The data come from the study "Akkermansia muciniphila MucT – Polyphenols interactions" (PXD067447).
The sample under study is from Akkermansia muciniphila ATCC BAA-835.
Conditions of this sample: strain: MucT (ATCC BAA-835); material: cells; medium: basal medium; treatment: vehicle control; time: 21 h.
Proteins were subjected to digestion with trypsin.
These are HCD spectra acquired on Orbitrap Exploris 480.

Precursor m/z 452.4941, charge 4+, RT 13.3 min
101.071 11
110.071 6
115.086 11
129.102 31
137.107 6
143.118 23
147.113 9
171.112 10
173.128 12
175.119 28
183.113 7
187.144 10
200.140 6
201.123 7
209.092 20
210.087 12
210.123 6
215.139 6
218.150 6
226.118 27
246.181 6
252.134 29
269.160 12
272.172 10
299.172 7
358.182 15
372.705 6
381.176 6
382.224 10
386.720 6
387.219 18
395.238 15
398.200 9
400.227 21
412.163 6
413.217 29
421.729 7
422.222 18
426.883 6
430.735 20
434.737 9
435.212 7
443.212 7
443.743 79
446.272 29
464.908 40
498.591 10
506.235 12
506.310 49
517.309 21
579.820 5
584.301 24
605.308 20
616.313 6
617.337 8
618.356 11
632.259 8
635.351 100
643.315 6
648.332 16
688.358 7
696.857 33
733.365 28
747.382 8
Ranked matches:
  LTVTPQGAHLASGGREGR, probability 0.90
Mods: none; Precursor mass error: -1.3 ppm; Order taken from the database: L1-T2, G7-G13, G14-G17
Peak identities:
101.071 imm(Q)
110.071 imm(H)
175.119 y1
187.144 a2
215.139 b2
464.908 y14 3+
498.591 y15 3+
579.820 b12-H2O 2+
584.301 y12 2+
617.337 b13 2+
648.332 y13 2+
696.857 y14 2+
747.382 y15 2+
Probably co-isolated: AVQVAMER, 2+, precursor 452.24. Ions: b2 171.112, b3 299.172, y4 506.235, y5 605.308, y6 733.365